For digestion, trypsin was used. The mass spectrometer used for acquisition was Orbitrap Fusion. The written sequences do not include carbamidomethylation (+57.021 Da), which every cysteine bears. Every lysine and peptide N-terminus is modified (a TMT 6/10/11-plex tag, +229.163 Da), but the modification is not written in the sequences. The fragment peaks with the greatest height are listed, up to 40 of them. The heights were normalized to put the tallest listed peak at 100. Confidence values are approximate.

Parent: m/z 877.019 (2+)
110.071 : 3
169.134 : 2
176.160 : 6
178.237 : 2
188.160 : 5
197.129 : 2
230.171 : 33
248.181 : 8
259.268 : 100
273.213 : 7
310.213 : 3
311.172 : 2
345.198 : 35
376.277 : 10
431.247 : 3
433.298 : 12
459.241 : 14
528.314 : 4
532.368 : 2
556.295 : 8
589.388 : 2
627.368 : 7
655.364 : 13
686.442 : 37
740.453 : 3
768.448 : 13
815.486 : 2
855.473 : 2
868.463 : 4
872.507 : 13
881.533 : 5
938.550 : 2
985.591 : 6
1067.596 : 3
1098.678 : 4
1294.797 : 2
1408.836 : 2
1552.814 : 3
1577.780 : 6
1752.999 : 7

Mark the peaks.
* 169.13 = internal PV-CO
* 197.13 = internal PV
* 230.17 = tag ion
* 310.21 = internal PVL
* 311.17 = internal NPV
* 345.20 = b1
* 376.28 = y1
* 431.25 = a2
* 433.30 = y2
* 459.24 = b2
* 532.37 = y3
* 556.30 = b3
* 589.39 = y4
* 627.37 = a4
* 655.36 = b4
* 686.44 = y5
* 740.45 = a5
* 768.45 = b5
* 815.49 = y6
* 855.47 = y7-NH3
* 872.51 = y7
* 881.53 = b6
* 938.55 = b7
* 985.59 = y8
* 1067.60 = b8
* 1098.68 = y9
* 1294.80 = y11
* 1408.84 = y12

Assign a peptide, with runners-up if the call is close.
N[+0.9840]NPVLIGEPGVGK
Confidence: 99%

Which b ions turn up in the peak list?
b1, b2, b3, b4, b5, b6, b7 and b8.